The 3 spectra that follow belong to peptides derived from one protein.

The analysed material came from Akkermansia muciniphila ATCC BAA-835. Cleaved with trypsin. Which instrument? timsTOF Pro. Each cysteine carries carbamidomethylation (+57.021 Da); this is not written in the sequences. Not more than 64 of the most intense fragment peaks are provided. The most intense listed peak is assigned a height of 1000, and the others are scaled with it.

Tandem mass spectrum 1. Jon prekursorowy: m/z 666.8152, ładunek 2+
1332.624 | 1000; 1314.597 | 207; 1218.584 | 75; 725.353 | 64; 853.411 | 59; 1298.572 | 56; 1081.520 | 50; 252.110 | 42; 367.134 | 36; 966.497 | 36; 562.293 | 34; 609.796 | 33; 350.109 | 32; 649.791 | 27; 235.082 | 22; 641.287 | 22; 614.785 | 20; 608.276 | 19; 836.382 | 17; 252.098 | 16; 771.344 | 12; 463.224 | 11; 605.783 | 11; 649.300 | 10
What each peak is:
463.22  y4
562.29  y5
725.35  y6
853.41  y7
966.50  y8
1081.52  y9
1218.58  y10
609.80  y10^2+
252.11  b2
367.13  b3
608.28  b5
771.34  b6
836.38  y7-NH3
235.08  b2-NH3
350.11  b3-NH3
1332.62  parent
Ranked matches: {"NHDLQYVNSSR": "99%"}

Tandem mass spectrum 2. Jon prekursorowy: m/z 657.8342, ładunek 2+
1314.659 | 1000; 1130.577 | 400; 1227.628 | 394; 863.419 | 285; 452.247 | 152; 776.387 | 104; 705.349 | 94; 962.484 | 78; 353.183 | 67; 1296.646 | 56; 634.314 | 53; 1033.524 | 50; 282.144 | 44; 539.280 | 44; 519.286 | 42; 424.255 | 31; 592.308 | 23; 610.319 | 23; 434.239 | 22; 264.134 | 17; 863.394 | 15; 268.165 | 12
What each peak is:
519.29  y5
634.31  y6
705.35  y7
776.39  y8
863.42  y9
962.48  y10
1033.52  y11
1130.58  y12
1227.63  y13
282.14  b3
353.18  b4
452.25  b5
539.28  b6
610.32  b7
264.13  b3-H2O
434.24  b5-H2O
592.31  b7-H2O
424.26  a5
1314.66  parent
268.17  PAV internal
Ranked matches: {"SPPAVSAADSSAVR": "99%"}

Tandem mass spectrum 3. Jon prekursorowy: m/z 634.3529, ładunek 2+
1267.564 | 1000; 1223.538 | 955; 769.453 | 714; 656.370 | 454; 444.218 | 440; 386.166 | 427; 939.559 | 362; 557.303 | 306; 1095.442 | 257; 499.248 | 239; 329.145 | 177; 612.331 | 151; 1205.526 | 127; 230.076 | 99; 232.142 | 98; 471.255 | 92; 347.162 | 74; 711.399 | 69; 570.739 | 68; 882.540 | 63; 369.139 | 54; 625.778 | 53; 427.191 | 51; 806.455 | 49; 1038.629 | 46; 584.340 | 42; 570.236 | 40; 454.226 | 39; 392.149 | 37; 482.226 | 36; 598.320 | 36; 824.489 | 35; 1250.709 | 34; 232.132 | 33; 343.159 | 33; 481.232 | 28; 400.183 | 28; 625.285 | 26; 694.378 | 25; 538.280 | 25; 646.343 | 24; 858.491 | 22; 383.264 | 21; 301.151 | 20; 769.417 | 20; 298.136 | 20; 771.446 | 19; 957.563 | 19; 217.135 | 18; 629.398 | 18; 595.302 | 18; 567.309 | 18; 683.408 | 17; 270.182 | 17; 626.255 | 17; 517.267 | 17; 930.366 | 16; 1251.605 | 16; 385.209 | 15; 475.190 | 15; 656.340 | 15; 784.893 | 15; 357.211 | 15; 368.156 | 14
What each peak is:
232.14  y2
347.16  y3
444.22  y4
557.30  y5
656.37  y6
769.45  y7
882.54  y8
939.56  y9
1038.63  y10
230.08  b2
329.15  b3
386.17  b4
499.25  b5
612.33  b6
711.40  b7
824.49  b8
427.19  y4-NH3
368.16  b4-H2O
369.14  b4-NH3
481.23  b5-H2O
482.23  b5-NH3
595.30  b6-NH3
694.38  b7-NH3
301.15  a3
471.26  a5
584.34  a6
683.41  a7
270.18  VGI internal
383.26  VGII internal
385.21  DVGI internal
Ranked matches: {"NDVGIIVLPN(deam)GR": "98%"}

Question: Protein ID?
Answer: Beta-lactamase (Amuc_0183, B2UM78).

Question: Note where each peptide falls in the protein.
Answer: SPPAVSAADSSAVR (25-38), NHDLQYVNSSR (178-188), NDVGIIVLPNGR (256-267).

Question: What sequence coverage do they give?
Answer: That is 37 of 306 residues, so 12%.